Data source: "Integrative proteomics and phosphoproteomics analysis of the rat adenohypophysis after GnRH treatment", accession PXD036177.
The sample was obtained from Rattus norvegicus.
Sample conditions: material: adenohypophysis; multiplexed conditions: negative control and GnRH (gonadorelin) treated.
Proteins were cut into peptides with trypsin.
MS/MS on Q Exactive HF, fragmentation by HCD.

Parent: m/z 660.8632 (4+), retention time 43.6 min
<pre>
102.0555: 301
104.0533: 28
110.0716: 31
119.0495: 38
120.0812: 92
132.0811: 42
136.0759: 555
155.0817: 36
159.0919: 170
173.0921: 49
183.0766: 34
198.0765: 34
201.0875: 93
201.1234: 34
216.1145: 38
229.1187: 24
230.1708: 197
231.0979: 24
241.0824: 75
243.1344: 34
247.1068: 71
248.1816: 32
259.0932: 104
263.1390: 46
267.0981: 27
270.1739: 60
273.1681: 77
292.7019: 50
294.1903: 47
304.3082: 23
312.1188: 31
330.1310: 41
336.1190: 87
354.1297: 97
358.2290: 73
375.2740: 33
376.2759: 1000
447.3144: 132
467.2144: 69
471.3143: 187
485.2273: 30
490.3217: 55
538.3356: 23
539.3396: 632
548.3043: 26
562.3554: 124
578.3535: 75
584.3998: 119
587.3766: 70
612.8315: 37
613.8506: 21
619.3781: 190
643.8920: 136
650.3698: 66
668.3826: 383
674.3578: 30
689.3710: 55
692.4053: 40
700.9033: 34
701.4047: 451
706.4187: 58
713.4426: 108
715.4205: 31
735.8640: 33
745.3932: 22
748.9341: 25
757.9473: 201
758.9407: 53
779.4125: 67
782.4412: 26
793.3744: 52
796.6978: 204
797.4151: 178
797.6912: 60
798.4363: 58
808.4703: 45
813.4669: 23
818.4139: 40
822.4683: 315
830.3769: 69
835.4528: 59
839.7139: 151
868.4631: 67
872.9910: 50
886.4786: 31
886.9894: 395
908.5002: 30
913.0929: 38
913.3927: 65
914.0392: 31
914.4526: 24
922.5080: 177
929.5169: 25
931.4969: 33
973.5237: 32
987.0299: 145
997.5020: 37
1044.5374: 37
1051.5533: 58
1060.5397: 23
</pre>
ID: (+229.16)-QILESEK(+229.16)DLEEAEEYK(+229.16)
Chance of being right: 99%
Modified residues: a TMT 6/10/11-plex tag on the N-terminus, a TMT 6/10/11-plex tag on K7 and a TMT 6/10/11-plex tag on K16 | Precursor mass error: +3.3 ppm | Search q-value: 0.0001 | Residues whose order the peaks leave open: S5-E6
Peak annotations: [(376.2759, "y1"), (539.3396, "y2"), (270.1739, "y2^2"), (668.3826, "y3"), (868.4631, "y5"), (997.5020, "y6"), (358.2290, "b1"), (471.3143, "b2"), (584.3998, "b3"), (713.4426, "b4"), (929.5169, "b6"), (643.8920, "b7^2"), (701.4047, "b8^2"), (757.9473, "b9^2"), (822.4683, "b10^2"), (886.9894, "b11^2"), (922.5080, "b12^2"), (987.0299, "b13^2"), (1051.5533, "b14^2"), (650.3698, "y3-18"), (779.4125, "y4-18"), (692.4053, "b8-18^2"), (748.9341, "b9-18^2"), (813.4669, "b10-18^2"), (173.0921, "EA-28 internal"), (183.0766, "EA-18 internal"), (201.0875, "EA internal"), (201.1234, "DL-28 internal"), (229.1187, "DL internal"), (231.0979, "EE-28 internal"), (241.0824, "EE-18 internal"), (243.1344, "LE internal"), (259.0932, "EE internal"), (312.1188, "EEA-18 internal"), (330.1310, "EEA internal"), (689.3710, "SEK(+229.16)D internal"), (715.4205, "EK(+229.16)DL internal"), (102.0555, "imm E"), (136.0759, "imm Y"), (230.1708, "whole tag")]